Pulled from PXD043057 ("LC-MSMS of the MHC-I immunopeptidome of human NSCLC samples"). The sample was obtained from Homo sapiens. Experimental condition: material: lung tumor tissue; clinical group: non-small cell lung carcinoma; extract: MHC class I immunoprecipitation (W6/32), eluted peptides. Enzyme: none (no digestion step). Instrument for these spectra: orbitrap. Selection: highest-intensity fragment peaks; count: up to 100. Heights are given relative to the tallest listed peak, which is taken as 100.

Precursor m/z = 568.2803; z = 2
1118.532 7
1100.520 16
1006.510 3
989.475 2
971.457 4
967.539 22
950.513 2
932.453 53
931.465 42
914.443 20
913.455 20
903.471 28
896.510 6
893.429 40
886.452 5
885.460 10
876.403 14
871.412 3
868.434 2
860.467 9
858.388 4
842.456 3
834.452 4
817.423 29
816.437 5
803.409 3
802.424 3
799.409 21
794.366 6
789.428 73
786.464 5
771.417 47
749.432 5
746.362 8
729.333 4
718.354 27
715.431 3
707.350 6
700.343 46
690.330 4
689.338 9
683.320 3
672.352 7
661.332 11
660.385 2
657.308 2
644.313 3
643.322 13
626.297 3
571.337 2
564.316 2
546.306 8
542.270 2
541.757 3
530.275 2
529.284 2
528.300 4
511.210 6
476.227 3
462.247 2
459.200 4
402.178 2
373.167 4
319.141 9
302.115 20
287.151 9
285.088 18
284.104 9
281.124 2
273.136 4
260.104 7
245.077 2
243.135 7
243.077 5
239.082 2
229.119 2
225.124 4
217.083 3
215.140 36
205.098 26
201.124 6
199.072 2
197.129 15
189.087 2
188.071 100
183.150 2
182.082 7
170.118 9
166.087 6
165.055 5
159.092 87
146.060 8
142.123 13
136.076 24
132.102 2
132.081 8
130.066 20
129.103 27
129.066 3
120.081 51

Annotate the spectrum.
m/z 205.098: y1
m/z 319.141: y2
m/z 746.362: y6
m/z 893.429: y7
m/z 1006.510: y8
m/z 243.135: b2
m/z 546.306: b4
m/z 661.332: b5
m/z 718.354: b6
m/z 817.423: b7
m/z 931.465: b8
m/z 302.115: y2-NH3
m/z 729.333: y6-NH3
m/z 876.403: y7-NH3
m/z 225.124: b2-H2O
m/z 643.322: b5-H2O
m/z 700.343: b6-H2O
m/z 799.409: b7-H2O
m/z 913.455: b8-H2O
m/z 914.443: b8-NH3
m/z 215.140: a2
m/z 789.428: a7
m/z 903.471: a8
m/z 476.227: int(FRDG)
m/z 120.081: Imm-F
m/z 159.092: Imm-W

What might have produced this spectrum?
ELFRDGVNW, secure

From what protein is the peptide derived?
Bcl-2-like protein 1 (BCL2L1, Q07817), residues 129 to 137 (not unique: other genes encoding it, 1).

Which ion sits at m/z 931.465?
m/z 931.465 is b8: the first 8 residues (ELFRDGVN), charge 1+.

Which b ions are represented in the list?
b2, b4, b5, b6, b7 and b8.